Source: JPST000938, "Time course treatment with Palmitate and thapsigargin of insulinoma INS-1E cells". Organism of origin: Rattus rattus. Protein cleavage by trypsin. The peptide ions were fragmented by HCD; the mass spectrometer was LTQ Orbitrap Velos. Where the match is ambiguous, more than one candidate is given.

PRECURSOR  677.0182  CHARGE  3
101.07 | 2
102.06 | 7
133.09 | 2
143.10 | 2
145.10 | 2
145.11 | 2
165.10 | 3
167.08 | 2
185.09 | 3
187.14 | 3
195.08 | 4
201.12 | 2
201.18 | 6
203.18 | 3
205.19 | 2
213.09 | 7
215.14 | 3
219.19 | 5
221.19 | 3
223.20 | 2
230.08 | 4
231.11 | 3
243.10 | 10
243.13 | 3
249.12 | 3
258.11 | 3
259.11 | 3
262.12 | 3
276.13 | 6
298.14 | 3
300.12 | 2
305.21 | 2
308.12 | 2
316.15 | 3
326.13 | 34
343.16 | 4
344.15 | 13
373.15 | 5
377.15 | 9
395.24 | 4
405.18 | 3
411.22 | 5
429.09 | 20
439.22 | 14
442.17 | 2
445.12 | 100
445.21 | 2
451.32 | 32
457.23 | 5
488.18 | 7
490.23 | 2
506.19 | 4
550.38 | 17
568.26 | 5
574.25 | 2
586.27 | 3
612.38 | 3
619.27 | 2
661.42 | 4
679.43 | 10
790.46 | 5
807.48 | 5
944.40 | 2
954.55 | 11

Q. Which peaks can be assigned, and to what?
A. Imm-Q = 101.07 | Imm-E = 102.06 | b2 = 243.10 | whole tag = 305.21 | a3 = 316.15 | b3-H2O = 326.13 | internal NDI = 343.16 | b3 = 344.15 | internal FND = 377.15 | y4-H2O^2+ = 395.24 | internal FQE = 405.18 | b4-H2O = 439.22 | y1 = 451.32 | b4 = 457.23 | internal FNDI = 490.23 | internal EFND = 506.19 | y2 = 550.38 | b5-H2O = 568.26 | b5 = 586.27 | y3-H2O = 661.42 | y3 = 679.43 | y4-NH3 = 790.46 | y4 = 807.48 | b8-H2O = 944.40 | y5 = 954.55

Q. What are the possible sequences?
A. [Acetyl]-AETLEFNDIFQEVK[iTRAQ8plex], 0.99